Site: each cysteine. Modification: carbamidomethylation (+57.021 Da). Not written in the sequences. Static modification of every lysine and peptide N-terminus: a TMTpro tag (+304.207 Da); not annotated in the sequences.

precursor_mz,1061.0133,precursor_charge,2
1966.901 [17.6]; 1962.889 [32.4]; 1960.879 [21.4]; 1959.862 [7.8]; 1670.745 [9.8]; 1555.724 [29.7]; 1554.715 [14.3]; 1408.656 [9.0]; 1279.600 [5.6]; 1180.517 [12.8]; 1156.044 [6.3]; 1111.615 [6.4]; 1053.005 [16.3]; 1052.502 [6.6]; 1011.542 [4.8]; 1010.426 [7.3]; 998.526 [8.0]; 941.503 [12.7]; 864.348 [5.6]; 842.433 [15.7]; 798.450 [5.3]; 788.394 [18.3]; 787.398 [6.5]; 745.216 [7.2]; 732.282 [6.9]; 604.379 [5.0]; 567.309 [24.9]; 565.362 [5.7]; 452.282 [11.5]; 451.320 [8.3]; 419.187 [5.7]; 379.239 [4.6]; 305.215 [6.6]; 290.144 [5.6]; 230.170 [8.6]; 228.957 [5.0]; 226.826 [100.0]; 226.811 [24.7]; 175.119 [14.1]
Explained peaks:
y1 +R	175.119
y2 +D	290.144
y3 +E	419.187
y8	1010.426
y10 +GL	1180.517
y11 +V	1279.600
y13 +FQ	1554.715
b1 +F	452.282
b2 +D	567.309
b4 +FQ	842.433
b5 +V	941.503
b6 +G	998.526
b7 +L	1111.615
y6-NH3	732.282
precursor-NH3++	1052.502
whole tag	305.215
precursor-NH3++ isotope	1053.005
Rank 1: FDFQVGLFNNSEEDR
Confidence in the match: 99%
Competing matches: none
Mods: only the fixed ones; Elemental formula: C88[13C]7H138N22[15N]2O31; Monoisotopic mass: 2120.0135 Da; Share of listed intensity explained: 35%; Backbone bonds with an ion: 9 of 14; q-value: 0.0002; Measured neutral mass: 2120.012 Da; Order not fixed by the main ion series: F3-Q4, F8-E12

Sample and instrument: The sample was taken from Bdellovibrio bacteriovorus HD100. Recorded for this sample: strain: HD100 and K-12 MG1655; material: cell pellet; genotype: wild type; medium: Ca/HEPES buffer. For digestion, trypsin was used. Data acquired on Orbitrap Fusion Lumos.